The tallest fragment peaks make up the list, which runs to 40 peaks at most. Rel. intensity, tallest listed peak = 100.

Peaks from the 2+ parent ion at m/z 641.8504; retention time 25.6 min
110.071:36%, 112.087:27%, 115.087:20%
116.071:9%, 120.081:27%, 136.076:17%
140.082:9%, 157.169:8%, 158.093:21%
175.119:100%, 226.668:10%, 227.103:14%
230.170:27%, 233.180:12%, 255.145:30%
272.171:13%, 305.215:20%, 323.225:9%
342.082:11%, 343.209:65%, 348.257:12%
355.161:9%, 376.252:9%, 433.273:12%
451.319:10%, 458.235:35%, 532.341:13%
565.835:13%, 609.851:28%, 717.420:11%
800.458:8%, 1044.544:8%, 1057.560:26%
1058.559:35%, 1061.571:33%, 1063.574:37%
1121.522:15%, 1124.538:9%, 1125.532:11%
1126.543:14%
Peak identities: y1 +R at 175.119; b1 +(+304.21)-Q at 433.273; b2 +V at 532.341; b4 +AN at 717.420; y1-NH3 at 158.093; b5-CH4SO at 800.458; parent-CH4SO²⁺ at 609.851; imm(R-NH3) at 112.087; whole tag at 305.215
Top candidate: (+304.21)-QVANM(+15.99)MIR, 0.60; (+304.21)-QVANMM(+15.99)IR, 0.35
Protein: Vacuolar protein sorting-associated protein 33A (VPS33A, Q96AX1) | Position in protein: 201-208 | Organism: Homo sapiens | Precursor neutral mass: 1281.686 Da

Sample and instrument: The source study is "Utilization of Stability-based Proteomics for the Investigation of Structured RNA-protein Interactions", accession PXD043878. Sampled organism(s): Homo sapiens. Protease used: trypsin. The instrument was Orbitrap Exploris 480, and the fragmentation method was HCD.